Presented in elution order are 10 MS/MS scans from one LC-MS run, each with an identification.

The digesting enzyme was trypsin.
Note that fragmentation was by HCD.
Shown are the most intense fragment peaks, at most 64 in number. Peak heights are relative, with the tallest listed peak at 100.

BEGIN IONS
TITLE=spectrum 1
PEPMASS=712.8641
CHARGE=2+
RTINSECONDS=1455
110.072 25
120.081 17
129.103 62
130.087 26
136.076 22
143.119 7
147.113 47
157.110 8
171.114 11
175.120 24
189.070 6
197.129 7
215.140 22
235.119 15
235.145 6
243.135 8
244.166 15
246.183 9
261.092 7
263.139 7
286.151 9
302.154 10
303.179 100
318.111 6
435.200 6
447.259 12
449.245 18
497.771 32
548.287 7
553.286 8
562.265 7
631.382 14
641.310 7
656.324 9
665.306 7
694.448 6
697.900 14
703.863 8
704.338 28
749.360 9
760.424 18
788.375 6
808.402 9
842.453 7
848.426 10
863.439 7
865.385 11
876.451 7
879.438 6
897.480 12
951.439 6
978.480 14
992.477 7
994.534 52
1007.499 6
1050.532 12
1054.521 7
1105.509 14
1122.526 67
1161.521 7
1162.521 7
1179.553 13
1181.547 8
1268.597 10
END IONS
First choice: LGMEPHEAISNVK
Chance of being right: 99%
Ion assignments: 129.103 y1-H2O, 994.534 y9, 147.113 y1, 497.771 y9^2+, 130.087 y1-NH3, 110.072 immonium H, 760.424 y7, 449.245 y8^2+, 235.119 int PH, 631.382 y6, 978.480 b9, 1179.553 b11, 447.259 y4, 897.480 y8, 171.114 b2, 865.385 b8, 302.154 b3, 656.324 y12^2+, 246.183 y2, 703.863 prec-H2O^2+, 553.286 y10-H2O^2+, 548.287 int PHEAI, 665.306 b6, 261.092 int ME, 1162.521 b11-NH3, 143.119 a2, 435.200 int PHEA, 189.070 int GM, 318.111 int GME

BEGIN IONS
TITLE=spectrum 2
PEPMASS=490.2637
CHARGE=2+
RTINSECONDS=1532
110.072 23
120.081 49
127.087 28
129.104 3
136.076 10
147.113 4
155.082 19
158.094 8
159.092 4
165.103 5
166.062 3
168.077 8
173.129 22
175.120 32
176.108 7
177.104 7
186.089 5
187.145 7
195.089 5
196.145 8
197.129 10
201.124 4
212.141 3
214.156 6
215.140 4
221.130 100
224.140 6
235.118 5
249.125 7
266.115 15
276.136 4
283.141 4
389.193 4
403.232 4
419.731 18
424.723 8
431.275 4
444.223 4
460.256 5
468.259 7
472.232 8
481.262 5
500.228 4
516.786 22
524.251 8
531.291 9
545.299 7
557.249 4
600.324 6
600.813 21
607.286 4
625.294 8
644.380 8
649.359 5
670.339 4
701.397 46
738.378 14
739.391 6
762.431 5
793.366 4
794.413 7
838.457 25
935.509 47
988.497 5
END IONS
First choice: QLLTYGER
Chance of being right: 90%
Ion assignments: 175.120 y1, 738.378 y6, 136.076 immonium Y, 625.294 y5, 524.251 y4, 158.094 y1-NH3, 224.140 b2-H2O, 214.156 a2, 481.262 prec-H2O^2+, 607.286 y5-H2O
Further peaks fit a co-eluting peptide: TFQGPPHGIQVER/3 at m/z 489.26, with 249.125 b2, 403.232 y3, 531.291 y4, 701.397 y6, 838.457 y7, 935.509 y8

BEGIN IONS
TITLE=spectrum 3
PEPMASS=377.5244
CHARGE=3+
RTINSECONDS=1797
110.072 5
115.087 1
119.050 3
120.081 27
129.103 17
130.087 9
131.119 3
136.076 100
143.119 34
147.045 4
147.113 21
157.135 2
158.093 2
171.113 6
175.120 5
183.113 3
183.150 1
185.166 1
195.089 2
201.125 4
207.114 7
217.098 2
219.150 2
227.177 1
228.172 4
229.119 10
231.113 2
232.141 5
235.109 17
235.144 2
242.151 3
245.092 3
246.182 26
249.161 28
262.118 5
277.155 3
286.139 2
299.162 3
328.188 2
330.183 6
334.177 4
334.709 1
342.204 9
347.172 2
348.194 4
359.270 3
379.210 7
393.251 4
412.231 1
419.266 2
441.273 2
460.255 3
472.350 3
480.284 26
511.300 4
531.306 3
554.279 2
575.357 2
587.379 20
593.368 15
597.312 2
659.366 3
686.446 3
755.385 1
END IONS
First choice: LDFGTHIDGR
Chance of being right: 90%
Ion assignments: 120.081 immonium F, 229.119 b2, 175.120 y1, 232.141 y2, 110.072 immonium H, 348.194 a3, 201.125 a2, 299.162 y5^2+, 460.255 y4, 347.172 y3, 597.312 y5, 158.093 y1-NH3, 755.385 y7

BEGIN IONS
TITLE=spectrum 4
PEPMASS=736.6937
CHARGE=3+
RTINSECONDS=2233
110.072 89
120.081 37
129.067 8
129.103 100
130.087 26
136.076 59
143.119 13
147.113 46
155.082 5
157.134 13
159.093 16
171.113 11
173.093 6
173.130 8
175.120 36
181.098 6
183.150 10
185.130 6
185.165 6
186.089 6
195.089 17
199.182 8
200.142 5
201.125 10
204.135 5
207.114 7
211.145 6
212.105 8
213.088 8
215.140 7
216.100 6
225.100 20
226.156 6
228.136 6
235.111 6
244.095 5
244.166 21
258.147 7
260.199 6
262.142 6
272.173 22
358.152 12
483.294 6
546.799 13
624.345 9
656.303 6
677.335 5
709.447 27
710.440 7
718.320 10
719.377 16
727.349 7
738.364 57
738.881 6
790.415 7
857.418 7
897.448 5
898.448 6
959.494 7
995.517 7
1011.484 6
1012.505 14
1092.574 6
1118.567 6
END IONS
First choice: HSFLVSADMAHGVHPNFVDK
Chance of being right: 90%
Ion assignments: 129.103 y1-H2O, 110.072 immonium H, 147.113 y1, 120.081 immonium F, 130.087 y1-NH3, 225.100 b2, 719.377 y6, 857.418 b8, 258.147 int VSA, 262.142 y2

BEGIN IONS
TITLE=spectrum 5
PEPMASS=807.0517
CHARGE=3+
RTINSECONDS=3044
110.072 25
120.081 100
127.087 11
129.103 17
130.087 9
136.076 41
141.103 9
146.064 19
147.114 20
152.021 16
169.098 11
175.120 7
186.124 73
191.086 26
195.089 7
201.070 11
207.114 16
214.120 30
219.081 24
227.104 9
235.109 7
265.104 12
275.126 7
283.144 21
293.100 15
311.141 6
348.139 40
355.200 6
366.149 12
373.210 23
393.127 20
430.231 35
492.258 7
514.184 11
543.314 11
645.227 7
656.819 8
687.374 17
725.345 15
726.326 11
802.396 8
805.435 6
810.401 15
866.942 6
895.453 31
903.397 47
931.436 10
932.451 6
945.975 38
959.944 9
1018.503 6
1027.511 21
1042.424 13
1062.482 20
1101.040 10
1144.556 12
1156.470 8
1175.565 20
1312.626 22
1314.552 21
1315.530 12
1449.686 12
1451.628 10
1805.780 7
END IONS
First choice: MSFYTGIGIHHLMEDGSLGPEK
Chance of being right: 99%
Ion assignments: 120.081 immonium F, 136.076 immonium Y, 348.139 b3-H2O, 945.975 y18^2+, 430.231 y4, 895.453 y17^2+, 191.086 a2, 110.072 immonium H, 219.081 b2, 373.210 y3, 1312.626 y12, 1027.511 y19^2+, 283.144 int FY-CO, 1062.482 y10, 1175.565 y11, 147.114 y1, 129.103 y1-H2O, 687.374 y7, 207.114 int SF-CO, 725.345 y13^2+, 810.401 y15^2+, 366.149 b3, 1449.686 y13, 1144.556 y21^2+, 543.314 y5, 201.070 b2-H2O, 1101.040 y20^2+, 931.436 y9, 130.087 y1-NH3, 227.104 int PE, 802.396 y8, 656.819 y12^2+, 235.109 int SF, 275.126 int HH, 355.200 y3-H2O, 866.942 y16^2+, 311.141 int FY, 1018.503 y19-H2O^2+

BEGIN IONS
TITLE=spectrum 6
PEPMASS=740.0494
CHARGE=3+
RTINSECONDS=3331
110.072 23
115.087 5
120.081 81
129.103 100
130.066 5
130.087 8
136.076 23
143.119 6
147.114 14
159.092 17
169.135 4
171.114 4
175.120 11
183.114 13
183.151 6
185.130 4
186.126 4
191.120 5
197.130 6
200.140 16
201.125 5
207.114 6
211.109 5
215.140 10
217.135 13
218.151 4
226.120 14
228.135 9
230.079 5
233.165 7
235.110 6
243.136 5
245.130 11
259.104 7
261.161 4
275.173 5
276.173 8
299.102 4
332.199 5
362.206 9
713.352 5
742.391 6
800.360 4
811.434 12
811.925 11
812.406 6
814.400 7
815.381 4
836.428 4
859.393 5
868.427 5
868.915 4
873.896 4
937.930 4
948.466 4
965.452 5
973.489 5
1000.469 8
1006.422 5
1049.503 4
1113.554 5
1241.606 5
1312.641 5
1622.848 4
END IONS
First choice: GSNLPQPVLAQIWTHADQSR
Chance of being right: 90%
Ion assignments: 110.072 immonium H, 159.092 immonium W, 811.434 y14^2+, 175.120 y1, 1000.469 y8, 259.104 b3, 713.352 y12^2+, 1113.554 y9, 1312.641 y11, 1241.606 y10

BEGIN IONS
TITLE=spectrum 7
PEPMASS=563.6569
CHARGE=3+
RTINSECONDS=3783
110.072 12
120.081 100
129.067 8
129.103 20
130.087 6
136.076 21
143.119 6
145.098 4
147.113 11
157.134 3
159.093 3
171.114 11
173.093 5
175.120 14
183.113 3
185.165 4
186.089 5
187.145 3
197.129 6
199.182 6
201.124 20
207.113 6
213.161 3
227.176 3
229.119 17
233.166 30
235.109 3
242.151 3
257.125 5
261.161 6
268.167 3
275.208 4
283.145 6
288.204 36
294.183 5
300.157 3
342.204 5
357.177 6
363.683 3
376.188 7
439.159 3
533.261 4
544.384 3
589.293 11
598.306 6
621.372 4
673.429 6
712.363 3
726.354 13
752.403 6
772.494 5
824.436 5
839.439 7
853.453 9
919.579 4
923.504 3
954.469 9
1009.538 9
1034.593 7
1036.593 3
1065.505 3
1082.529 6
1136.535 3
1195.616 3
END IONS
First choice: AGQLTALDFVEGVIKK
Chance of being right: 99%
Ion assignments: 120.081 immonium F, 129.103 y1-H2O, 147.113 y1, 129.067 b2, 376.188 int LDF, 1034.593 y9, 673.429 y6, 130.087 y1-NH3, 752.403 b8-H2O, 257.125 b3, 772.494 y7, 275.208 y2, 544.384 y5, 300.157 int ALD

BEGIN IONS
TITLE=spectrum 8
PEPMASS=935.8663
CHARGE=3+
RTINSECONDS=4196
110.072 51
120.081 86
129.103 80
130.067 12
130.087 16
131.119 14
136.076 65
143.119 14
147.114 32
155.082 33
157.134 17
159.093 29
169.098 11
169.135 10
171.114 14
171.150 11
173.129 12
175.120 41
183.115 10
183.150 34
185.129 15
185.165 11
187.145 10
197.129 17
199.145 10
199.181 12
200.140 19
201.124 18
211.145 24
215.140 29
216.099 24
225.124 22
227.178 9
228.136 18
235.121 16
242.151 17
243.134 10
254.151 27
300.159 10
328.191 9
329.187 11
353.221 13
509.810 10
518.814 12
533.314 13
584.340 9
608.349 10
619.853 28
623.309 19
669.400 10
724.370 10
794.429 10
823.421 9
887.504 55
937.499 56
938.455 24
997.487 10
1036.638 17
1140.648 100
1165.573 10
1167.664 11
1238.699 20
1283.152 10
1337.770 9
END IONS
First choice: ILRPGLAVSEMAVSQLPGVPSAVWTVK
Chance of being right: 90%
Ion assignments: 1140.648 y11, 129.103 y1-H2O, 887.504 y8, 147.114 y1, 159.093 immonium W, 619.853 b12^2+, 254.151 int PGV, 1238.699 b12, 242.151 int GLA, 130.087 y1-NH3, 533.314 y4, 199.181 a2, 518.814 b10^2+, 329.187 int SQL, 1167.664 b11, 509.810 b10-H2O^2+, 584.340 b11^2+, 1337.770 b13, 227.178 b2

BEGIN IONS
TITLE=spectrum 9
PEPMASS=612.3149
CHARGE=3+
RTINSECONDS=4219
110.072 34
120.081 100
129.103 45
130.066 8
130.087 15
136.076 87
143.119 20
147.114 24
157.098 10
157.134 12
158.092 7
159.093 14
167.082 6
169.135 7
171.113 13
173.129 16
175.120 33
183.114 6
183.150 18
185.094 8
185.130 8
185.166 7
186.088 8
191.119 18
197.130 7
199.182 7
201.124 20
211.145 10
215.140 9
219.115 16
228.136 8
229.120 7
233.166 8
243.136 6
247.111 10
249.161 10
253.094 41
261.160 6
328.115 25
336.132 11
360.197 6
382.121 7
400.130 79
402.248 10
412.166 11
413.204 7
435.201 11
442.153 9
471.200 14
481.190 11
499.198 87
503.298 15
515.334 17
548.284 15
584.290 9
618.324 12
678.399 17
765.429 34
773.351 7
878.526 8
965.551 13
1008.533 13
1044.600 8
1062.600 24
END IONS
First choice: AFNPDDIPSLSYLNLR
Chance of being right: 99%
Ion assignments: 120.081 immonium F, 136.076 immonium Y, 765.429 y6, 175.120 y1, 328.115 int PDD, 1062.600 y9, 191.119 a2, 515.334 y4, 678.399 y5, 219.115 b2, 965.551 y8, 402.248 y3, 878.526 y7, 1044.600 y9-H2O, 158.092 y1-NH3, 773.351 b7, 413.204 int DIPS

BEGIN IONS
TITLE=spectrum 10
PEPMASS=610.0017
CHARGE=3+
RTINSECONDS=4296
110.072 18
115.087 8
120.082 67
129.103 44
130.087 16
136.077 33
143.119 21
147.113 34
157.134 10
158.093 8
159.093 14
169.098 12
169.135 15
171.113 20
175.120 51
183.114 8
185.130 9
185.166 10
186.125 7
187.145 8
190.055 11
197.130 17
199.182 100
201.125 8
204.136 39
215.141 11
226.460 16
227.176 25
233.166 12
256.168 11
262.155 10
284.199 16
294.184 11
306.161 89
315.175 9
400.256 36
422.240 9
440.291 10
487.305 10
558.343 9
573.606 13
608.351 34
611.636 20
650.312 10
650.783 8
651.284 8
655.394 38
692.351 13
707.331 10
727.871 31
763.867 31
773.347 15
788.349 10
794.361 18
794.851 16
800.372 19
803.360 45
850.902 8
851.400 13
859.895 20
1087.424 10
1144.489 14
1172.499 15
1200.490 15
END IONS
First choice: GVVIAIFDSGVDPAAAGLR
Chance of being right: 90%
Ion assignments: 120.082 immonium F, 175.120 y1, 129.103 a2, 655.394 y7, 256.168 b3, 487.305 y5, 440.291 b5, 558.343 y6, 158.093 y1-NH3